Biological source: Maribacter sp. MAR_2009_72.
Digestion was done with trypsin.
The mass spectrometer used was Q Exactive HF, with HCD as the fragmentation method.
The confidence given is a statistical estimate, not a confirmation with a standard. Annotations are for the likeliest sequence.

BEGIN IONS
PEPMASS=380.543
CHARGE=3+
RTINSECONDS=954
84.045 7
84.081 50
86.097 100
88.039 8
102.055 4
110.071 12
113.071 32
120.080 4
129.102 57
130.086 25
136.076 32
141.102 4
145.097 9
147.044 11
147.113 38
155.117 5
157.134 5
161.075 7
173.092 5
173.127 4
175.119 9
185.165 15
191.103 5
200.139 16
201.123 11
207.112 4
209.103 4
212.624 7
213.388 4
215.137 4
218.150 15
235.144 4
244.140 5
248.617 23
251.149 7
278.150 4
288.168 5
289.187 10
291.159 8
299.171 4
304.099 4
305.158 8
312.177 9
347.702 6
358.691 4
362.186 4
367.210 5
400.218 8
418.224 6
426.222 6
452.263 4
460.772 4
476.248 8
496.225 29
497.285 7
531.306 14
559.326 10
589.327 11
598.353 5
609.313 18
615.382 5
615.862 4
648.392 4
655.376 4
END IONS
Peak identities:
| m/z | ion |
|---|---|
| 147.113 | y1+ +K |
| 218.150 | y2+ +A |
| 289.187 | y3+ +A |
| 145.097 | y3++ |
| 244.140 | b2+ +SR |
| 191.103 | b3++ +H |
| 496.225 | b4+ +D |
| 248.617 | b4++ |
| 609.313 | b5+ +I |
| 305.158 | b5++ |
| 426.222 | b7++ +IE |
| 129.102 | y1-H2O+ |
| 130.086 | y1-NH3+ |
| 200.139 | y2-H2O+ |
| 201.123 | y2-NH3+ |
| 400.218 | y4-H2O+ |
| 84.045 | immonium E-H2O |
| 84.081 | immonium K-NH3 |
| 86.097 | immonium L/I |
| 88.039 | immonium D |
| 102.055 | immonium E |
| 110.071 | immonium H |
Proposed peptides:
* SRHDIIEAAK [0.65]
* SRHDLIEAAK [0.30]
Leucine and isoleucine cannot be told apart here.
Observed mass: 1138.607 Da